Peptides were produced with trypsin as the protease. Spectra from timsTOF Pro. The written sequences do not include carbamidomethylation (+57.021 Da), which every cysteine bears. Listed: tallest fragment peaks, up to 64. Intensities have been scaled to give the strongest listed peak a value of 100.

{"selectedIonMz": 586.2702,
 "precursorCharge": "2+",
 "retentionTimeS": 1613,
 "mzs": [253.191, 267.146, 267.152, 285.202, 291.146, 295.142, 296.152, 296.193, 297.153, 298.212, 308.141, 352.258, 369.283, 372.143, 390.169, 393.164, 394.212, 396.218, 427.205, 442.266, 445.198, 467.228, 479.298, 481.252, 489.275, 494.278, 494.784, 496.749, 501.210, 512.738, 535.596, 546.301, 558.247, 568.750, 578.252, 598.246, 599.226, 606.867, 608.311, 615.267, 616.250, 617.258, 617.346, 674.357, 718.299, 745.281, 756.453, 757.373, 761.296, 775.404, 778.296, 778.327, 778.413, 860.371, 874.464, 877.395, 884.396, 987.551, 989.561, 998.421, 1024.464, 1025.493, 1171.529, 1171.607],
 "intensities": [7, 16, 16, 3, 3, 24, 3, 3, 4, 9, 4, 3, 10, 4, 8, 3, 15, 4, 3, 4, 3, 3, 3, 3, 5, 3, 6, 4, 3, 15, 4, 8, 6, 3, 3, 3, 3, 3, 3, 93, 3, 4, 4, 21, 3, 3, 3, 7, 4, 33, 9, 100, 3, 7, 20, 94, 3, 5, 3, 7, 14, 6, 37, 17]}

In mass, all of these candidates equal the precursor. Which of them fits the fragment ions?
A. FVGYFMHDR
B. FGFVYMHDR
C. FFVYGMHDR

C fits best. Matched b and y fragment ions: 5 for A, 4 for B and 10 for C.

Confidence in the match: firm
Assignments:
ion	m/z
y3	427.205
y4	558.247
y5	615.267
y5++	308.141
y6	778.327
y7	877.395
y8	1024.464
y8++	512.738
b2	295.142
b3	394.212
y5-NH3	598.246
y6-NH3	761.296
y7-NH3	860.371
a2	267.152
prec	1171.529
int. FVYG	467.228